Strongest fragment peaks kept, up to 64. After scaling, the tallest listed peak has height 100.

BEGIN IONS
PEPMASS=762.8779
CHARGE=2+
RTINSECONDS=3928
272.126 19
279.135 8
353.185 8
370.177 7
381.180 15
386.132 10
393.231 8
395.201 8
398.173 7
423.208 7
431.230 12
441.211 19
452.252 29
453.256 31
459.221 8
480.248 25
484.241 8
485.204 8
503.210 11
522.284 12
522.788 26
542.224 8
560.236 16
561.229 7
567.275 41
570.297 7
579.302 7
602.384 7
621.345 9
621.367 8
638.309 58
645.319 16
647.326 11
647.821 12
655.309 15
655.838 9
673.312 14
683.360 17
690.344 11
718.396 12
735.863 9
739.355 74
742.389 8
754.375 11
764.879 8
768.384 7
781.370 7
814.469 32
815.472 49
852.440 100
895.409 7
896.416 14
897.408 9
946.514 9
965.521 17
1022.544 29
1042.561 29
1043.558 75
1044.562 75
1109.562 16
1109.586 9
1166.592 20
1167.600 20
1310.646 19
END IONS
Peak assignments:
y3 +FAR: 393.231
y4 +C(+71.04): 567.275
y5 +A: 638.309
y6 +T: 739.355
y7 +L: 852.440
y8 +I: 965.521
y9 +G: 1022.544
y10 +S: 1109.586
y11 +G: 1166.592
y13 +GS: 1310.646
y13++: 655.838
b3 +DVG: 272.126
b6 +SGS: 503.210
b7 +G: 560.236
b8 +I: 673.312
y13-NH3++: 647.326
b5-H2O: 398.173
b6-H2O: 485.204
b7-H2O: 542.224
b8-H2O: 655.309
b9-H2O: 768.384
a8: 645.319
prec-NH3++: 754.375
y11 13C: 1167.600
Peptide call: DVGSGSGILTAC(+71.04)FAR
Reliability: 99%
Mods: propionamide on C12 | Intensity explained: 45% | Organism: Homo sapiens | Neutral mass: 1523.741 Da | Order not fixed by the main ion series: D1-V2, F13-R15

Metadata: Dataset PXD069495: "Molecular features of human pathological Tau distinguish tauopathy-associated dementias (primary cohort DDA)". The sample analysed here came from Homo sapiens. Conditions of this sample: material: cerebral cortex; clinical group: Alzheimer disease; extract: sarkosyl-insoluble fraction. Protein digestion was performed with trypsin. Acquired on timsTOF Pro.